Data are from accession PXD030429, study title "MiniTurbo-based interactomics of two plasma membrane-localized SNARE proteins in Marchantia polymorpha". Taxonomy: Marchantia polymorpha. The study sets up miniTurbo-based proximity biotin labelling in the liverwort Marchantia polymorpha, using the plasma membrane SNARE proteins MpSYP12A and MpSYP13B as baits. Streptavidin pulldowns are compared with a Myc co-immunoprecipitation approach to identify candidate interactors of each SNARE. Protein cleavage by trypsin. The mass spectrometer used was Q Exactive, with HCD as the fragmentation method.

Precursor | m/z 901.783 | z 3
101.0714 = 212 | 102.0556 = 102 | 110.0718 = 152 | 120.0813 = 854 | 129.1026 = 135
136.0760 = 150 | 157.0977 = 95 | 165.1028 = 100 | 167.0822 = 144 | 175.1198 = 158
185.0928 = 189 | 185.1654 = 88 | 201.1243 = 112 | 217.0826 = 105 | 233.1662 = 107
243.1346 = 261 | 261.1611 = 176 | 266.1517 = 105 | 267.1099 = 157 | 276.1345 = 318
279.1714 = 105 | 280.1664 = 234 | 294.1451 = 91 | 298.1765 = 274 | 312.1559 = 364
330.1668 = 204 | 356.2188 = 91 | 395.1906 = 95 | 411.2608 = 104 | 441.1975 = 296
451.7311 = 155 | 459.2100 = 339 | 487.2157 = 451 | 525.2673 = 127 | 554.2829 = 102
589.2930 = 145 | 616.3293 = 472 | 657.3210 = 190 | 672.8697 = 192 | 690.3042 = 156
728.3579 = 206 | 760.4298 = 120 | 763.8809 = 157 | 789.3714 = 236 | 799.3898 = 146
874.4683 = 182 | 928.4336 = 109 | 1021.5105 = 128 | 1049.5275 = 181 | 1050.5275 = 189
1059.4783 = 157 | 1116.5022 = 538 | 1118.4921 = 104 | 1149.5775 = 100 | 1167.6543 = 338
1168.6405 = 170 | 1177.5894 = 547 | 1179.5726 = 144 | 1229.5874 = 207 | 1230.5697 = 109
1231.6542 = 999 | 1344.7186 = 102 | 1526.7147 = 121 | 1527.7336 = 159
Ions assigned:
* 487.2157 = y4
* 657.3210 = y6
* 728.3579 = y7
* 799.3898 = y8
* 928.4336 = y9
* 1059.4783 = y10
* 1116.5022 = y11
* 1229.5874 = y12
* 763.8809 = y15(2+)
* 690.3042 = b5
* 789.3714 = b6
* 395.1906 = b6(2+)
* 451.7311 = b7(2+)
* 1049.5275 = b8
* 525.2673 = b8(2+)
* 1177.5894 = b9
* 589.2930 = b9(2+)
* 102.0556 = y1-18
* 280.1664 = int PSL-18
* 298.1765 = int PSL
* 411.2608 = int PSLI
* 101.0714 = Imm-Q
* 110.0718 = Imm-H
* 120.0813 = Imm-F
* 1050.5275 = b8 13C
Top hit: FRC[+57.0215]PEVLFQPSLIGMEAAGIHETT - 99%
Modifications: carbamidomethylation on C3
Calculated mass: 2702.3196 Da
Intensity explained: 44%
Specificity: one end was not made by the enzyme